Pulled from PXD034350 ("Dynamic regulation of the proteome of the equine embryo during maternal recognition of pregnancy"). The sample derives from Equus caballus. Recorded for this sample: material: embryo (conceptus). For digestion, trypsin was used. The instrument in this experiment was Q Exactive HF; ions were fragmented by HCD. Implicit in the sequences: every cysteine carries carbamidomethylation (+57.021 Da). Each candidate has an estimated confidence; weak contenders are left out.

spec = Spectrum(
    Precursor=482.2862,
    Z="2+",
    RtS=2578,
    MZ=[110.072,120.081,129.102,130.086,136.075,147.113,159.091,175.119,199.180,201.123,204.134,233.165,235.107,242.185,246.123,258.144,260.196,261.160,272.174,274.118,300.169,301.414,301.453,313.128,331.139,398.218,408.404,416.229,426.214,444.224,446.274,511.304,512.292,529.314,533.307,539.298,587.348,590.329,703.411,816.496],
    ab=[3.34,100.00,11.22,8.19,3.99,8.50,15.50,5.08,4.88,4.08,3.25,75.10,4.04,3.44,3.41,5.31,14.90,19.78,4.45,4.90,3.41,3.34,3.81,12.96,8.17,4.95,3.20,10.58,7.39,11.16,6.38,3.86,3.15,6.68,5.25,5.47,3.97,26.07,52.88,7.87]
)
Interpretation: FLLGSWLK, 99%
Theoretical neutral mass: 962.5589 Da
Share of listed intensity explained: 83%
Bonds covered: 7 of 7
Peaks accounted for: 120.08 imm F | 129.10 y1-H2O | 130.09 y1-NH3 | 147.11 y1 | 159.09 imm W | 233.17 a2 | 242.19 y2-H2O | 246.12 int SW-CO | 258.14 int LGS | 260.20 y2 | 261.16 b2 | 272.17 int WL-CO | 274.12 int SW | 300.17 int WL | 313.13 int GSW-H2O | 331.14 int GSW | 444.22 int LGSW | 446.27 y3 | 533.31 y4 | 590.33 y5 | 703.41 y6 | 816.50 y7